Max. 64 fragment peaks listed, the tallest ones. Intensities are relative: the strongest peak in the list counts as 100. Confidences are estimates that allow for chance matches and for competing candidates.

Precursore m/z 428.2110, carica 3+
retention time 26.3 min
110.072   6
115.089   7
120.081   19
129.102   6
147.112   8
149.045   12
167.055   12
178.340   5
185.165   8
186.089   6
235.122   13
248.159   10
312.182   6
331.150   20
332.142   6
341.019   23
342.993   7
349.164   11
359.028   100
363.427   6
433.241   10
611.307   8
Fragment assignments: 147.11: y1 +K; 248.16: y2 +T; 433.24: y4 +GQ; 235.12: b2 +HP; 349.16: b3 +N; 129.10: y1-18; 331.15: b3-18; 110.07: H immonium; 120.08: F immonium
Peptide call: HPNPQFEGQTK 99%
Mods: none
Monoisotopic mass: 1281.6102 Da
Share of listed intensity explained: 33%
Protein match: DNA gyrase subunit B (gyrB, P0A4L9)
Organism: Streptococcus pneumoniae
Residues the ladder does not order: H1-P2, P4-E7, G8-Q9

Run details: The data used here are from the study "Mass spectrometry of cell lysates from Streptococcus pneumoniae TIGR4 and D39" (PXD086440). Species in the dataset: Streptococcus pneumoniae TIGR4 and Streptococcus pneumoniae D39. The digesting enzyme was trypsin. The data come from Q Exactive HF.